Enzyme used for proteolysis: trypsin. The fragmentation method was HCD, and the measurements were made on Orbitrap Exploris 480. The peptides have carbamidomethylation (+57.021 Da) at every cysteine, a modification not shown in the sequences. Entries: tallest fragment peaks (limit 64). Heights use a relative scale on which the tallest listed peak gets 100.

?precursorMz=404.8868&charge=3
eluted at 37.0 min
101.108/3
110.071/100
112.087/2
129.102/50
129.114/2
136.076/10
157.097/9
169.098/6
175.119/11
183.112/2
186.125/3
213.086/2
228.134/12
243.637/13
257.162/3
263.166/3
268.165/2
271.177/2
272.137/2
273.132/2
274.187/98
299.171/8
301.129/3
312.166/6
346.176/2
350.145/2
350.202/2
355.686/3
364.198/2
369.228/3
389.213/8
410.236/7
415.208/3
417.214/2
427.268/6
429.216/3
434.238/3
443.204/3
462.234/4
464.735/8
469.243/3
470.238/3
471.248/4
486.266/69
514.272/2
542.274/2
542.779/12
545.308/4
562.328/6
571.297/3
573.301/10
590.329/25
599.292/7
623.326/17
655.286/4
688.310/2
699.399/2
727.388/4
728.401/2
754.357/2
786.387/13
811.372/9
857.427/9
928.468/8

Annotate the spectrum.
101.108 a1
110.071 imm. H
112.087 imm. R-NH3
129.102 GV-CO internal
129.114 imm. R
136.076 imm. Y
157.097 GV internal
169.098 b2-NH3
175.119 y1
186.125 b2
213.086 PD internal
228.134 GVA internal
243.637 y4(2+)
257.162 y2-NH3
268.165 b3-NH3
273.132 YH-CO internal
274.187 y2
299.171 GVAA internal
301.129 YH internal
312.166 y5(2+)
350.145 HPD internal
355.686 b7-NH3(2+)
364.198 b7(2+)
389.213 y3
410.236 b5-NH3
427.268 b5
429.216 y7(2+)
443.204 AAYH internal
464.735 y8(2+)
469.243 y4-NH3
470.238 b9(2+)
486.266 y4
514.272 y9(2+)
542.779 y10(2+)
573.301 b6-NH3
590.329 b6
623.326 y5
727.388 b7
786.387 y6
857.427 y7
928.468 y8

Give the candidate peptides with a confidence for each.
{"KGVAAYHPDVR": "99%"}

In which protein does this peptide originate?
Peptidyl-dipeptidase (dcp, Q1MAP5, Rhizobium johnstonii), residues 388 to 398 (shared; other genes: 16).

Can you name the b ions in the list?
b2, b5, b6, b7 and b9.

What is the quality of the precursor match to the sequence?
Compared with the calculated m/z (404.8876), the error amounts to -2.1 ppm.